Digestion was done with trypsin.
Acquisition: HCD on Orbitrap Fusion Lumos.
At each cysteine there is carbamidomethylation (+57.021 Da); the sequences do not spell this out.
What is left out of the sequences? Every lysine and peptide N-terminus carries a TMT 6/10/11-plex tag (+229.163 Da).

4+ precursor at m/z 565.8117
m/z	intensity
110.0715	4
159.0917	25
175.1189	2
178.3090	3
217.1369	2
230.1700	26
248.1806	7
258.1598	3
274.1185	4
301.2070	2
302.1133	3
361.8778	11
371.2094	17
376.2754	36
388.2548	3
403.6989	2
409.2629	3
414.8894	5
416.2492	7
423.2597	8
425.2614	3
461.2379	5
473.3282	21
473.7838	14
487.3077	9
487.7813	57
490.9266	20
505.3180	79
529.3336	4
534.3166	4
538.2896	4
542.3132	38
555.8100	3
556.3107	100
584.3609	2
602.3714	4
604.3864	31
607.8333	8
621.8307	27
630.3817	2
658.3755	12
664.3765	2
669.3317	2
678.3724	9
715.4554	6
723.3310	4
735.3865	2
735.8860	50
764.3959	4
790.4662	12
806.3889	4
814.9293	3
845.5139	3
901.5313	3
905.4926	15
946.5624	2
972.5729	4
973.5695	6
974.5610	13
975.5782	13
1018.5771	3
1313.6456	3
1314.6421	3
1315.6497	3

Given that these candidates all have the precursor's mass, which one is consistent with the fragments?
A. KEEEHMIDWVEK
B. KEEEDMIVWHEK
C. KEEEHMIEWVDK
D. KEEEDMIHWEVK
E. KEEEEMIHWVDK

A. The matched b and y ions number 17 for A, 6 for B, 12 for C, 9 for D and 5 for E.

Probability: 0.99
Ions assigned:
556.3107: b5²⁺
505.3180: y2
487.7813: b4²⁺
735.8860: b8²⁺
376.2754: y1
604.3864: y3
621.8307: b6²⁺
230.1700: cleaved tag
159.0917: imm(W)
490.9266: b8³⁺
371.2094: b5³⁺
905.4926: y5
974.5610: b4
790.4662: y4
678.3724: b7²⁺
487.3077: y2-H2O
423.2597: b3²⁺
414.8894: b6³⁺
274.1185: int. DW-CO
110.0715: imm(H)
302.1133: int. DW
845.5139: b3
1018.5771: y6
946.5624: a4